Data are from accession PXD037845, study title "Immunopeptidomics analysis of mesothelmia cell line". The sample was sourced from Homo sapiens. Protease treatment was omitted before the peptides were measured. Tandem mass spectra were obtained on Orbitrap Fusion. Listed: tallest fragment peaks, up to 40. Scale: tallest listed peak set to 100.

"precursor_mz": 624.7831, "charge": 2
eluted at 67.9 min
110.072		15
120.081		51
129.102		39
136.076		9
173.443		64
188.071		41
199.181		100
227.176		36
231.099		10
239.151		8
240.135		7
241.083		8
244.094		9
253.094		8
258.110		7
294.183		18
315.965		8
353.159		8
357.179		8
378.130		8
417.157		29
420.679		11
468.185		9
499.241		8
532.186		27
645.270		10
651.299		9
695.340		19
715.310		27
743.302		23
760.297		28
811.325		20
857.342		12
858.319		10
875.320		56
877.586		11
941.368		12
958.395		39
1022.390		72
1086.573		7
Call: LLFDDIDHNM[Oxidation] [99%]
Formula: C54H81N13O19S; Error: +1.9 ppm; Explained intensity: 57%; Backbone bonds with an ion: 6 of 9; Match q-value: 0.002; Order taken from the database: H8-M10
Peak labels: 110.072 Imm-H, 120.081 Imm-F, 199.181 a2, 227.176 b2, 253.094 int DH, 353.159 y3-CH4SO, 378.130 int FDD, 417.157 y3, 468.185 y4-CH4SO, 532.186 y4, 645.270 y5, 760.297 y6, 811.325 y7-CH4SO, 875.320 y7, 958.395 y8-CH4SO, 1022.390 y8